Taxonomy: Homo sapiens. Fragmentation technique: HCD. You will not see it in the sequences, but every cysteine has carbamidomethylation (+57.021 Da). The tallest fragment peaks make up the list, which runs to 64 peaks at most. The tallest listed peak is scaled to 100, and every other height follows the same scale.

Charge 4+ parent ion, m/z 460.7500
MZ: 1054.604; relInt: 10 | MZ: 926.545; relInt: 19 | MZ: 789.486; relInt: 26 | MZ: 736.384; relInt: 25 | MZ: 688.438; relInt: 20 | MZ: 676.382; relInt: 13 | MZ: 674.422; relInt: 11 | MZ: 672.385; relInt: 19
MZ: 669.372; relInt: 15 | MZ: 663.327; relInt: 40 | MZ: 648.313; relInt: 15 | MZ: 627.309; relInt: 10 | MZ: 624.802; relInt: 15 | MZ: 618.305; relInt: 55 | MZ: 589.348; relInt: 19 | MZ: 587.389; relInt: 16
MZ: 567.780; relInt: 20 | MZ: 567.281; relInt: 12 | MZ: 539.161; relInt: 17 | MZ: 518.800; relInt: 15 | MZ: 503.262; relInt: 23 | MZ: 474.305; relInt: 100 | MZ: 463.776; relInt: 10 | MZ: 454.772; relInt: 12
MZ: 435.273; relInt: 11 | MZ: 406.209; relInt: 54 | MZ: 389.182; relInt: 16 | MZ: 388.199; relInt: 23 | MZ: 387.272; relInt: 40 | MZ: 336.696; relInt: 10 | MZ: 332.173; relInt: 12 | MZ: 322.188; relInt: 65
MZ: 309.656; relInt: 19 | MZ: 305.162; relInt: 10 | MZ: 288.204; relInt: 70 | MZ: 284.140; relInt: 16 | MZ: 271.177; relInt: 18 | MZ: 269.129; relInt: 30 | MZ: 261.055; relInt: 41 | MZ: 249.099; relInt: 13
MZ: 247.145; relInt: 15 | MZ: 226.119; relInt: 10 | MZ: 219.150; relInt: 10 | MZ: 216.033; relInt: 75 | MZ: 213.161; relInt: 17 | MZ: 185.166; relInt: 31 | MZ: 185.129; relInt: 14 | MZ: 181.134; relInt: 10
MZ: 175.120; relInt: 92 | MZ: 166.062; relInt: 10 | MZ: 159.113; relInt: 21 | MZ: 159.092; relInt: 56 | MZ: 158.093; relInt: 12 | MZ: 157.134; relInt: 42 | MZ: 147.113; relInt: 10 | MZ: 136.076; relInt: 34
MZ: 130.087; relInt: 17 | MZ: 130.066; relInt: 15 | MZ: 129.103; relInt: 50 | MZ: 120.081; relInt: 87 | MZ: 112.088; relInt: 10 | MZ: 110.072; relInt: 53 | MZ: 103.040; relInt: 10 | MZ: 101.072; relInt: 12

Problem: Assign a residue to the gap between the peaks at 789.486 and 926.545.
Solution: The gap amounts to 137.059; the matching residue is histidine (H) at residue mass 137.059.

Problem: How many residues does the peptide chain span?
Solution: 15 residues long.

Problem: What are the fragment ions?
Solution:
imm(Q): 101.072
imm(H): 110.072
imm(R-NH3): 112.088
imm(Y): 136.076
y1-NH3: 158.093
imm(W): 159.092
y1: 175.120
internal-VL-CO: 185.166
internal-VL: 213.161
b2-NH3: 226.119
y2-NH3: 271.177
internal-PW: 284.140
y2: 288.204
y3: 387.272
b3-H2O: 388.199
b3-NH3: 389.182
b3: 406.209
y8-H2O++: 454.772
y8++: 463.776
y4: 474.305
b4: 503.262
y9-H2O++: 518.800
b9-H2O++: 567.780
y5: 587.389
b10-H2O++: 618.305
b10++: 627.309
y11++: 669.372
y6: 688.438
y7: 789.486
y8: 926.545
y9: 1054.604

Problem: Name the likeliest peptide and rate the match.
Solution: KNYPPWQHTTLSVLR (90%)

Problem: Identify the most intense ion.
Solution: m/z 474.305 is identified as y4, representing the last 4 residues (SVLR), charge 1+.